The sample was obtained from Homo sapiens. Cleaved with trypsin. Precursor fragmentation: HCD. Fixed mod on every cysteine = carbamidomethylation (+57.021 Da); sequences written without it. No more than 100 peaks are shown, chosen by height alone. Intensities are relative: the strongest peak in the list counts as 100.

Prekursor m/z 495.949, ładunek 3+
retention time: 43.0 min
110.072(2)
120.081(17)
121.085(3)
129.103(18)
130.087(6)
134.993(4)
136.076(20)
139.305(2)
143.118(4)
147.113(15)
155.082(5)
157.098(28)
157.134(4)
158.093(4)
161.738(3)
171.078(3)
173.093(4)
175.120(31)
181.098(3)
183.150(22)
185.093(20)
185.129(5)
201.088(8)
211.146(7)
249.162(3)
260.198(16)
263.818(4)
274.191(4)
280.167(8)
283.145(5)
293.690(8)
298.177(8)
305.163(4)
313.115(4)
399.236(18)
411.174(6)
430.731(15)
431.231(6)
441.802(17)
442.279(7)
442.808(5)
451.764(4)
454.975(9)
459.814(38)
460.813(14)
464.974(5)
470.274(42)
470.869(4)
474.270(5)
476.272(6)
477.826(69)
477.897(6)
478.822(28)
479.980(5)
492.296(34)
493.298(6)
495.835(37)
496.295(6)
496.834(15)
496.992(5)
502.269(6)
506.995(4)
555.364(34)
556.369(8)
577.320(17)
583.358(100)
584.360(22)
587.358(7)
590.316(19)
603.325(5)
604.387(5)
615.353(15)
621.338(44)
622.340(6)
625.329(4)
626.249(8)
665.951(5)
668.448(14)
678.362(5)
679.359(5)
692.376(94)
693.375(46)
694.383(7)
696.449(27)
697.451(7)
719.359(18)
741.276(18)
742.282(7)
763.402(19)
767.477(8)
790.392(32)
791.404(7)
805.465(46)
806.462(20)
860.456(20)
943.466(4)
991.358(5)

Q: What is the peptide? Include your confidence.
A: RLEALLAENSELK
Reliability: 99%

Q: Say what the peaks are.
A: [(129.10, "y1-18"), (130.09, "y1-17"), (147.11, "y1"), (260.20, "y2"), (399.24, "b3"), (442.28, "a4"), (470.27, "b4"), (476.27, "y4"), (555.36, "a5"), (556.37, "a5+i"), (583.36, "b5"), (584.36, "b5+i"), (590.32, "y5"), (668.45, "a6"), (696.45, "b6"), (697.45, "b6+i"), (719.36, "y6"), (767.48, "b7"), (790.39, "y7")]

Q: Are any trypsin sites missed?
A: 1, namely after R1.

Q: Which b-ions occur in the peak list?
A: b3, b4, b5, b6 and b7.